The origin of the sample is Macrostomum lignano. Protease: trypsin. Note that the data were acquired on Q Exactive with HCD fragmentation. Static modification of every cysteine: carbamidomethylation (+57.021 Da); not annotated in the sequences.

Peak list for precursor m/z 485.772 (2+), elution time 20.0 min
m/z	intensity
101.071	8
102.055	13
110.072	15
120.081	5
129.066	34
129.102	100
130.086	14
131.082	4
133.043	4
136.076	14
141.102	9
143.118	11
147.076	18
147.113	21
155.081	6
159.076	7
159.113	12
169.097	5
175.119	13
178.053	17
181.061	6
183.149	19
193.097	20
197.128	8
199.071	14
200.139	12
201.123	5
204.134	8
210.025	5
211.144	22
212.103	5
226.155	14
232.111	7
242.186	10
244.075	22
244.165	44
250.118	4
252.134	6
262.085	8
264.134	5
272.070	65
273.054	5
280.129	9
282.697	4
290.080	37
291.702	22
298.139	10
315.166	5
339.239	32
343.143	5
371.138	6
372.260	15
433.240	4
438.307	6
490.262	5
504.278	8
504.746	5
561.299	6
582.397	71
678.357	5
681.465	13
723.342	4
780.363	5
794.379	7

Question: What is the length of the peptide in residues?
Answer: A total of 8 residues.

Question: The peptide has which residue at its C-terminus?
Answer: It is lysine (K).

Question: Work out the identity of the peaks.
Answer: 147.11 = y1, 244.17 = y2, 372.26 = y3, 582.40 = y5, 291.70 = y5^2, 681.47 = y6, 290.08 = b2, 129.10 = y1-H2O, 130.09 = y1-NH3, 226.16 = y2-H2O, 272.07 = b2-H2O, 371.14 = b3-H2O, 102.06 = a1, 262.09 = a2, 339.24 = PLK internal, 438.31 = VPLK internal, 133.04 = imm(C(cam))

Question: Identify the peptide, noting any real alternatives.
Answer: ECVPLKPK [98%]

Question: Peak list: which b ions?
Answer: b2.